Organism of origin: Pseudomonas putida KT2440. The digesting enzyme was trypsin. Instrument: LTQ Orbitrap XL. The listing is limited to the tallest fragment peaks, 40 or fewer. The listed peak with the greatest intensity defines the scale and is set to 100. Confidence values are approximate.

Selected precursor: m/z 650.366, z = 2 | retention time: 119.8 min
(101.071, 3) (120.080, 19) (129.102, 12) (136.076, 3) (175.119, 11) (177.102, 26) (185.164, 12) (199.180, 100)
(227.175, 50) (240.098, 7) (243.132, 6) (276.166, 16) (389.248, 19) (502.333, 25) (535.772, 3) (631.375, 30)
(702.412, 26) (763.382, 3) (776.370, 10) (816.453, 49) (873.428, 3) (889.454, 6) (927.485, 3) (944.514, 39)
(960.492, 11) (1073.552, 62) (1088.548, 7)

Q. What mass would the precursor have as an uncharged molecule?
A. It comes to 1298.717 Da, via (m/z − 1.00728) × 2.

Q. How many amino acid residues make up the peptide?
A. 11 amino acid residues.

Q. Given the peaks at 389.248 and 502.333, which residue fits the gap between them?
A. A gap of 113.085 fits leucine or isoleucine (L/I), residue mass 113.084.

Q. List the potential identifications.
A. LLEQNAELLTR - 99%

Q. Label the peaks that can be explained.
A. 101.071: Q immonium, 175.119: y1, 199.180: a2, 227.175: b2, 243.132: internal-LE, 276.166: y2, 389.248: y3, 502.333: y4, 631.375: y5, 702.412: y6, 816.453: y7, 927.485: y8-NH3, 944.514: y8, 1073.552: y9

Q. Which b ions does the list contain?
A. b2.

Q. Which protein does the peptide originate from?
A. Membrane-bound lytic murein transglycosylase (PP_4798, Q88DM7), residues 133 to 143.

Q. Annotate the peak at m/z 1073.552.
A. m/z 1073.552 = y9; the last 9 residues (EQNAELLTR), charge 1+.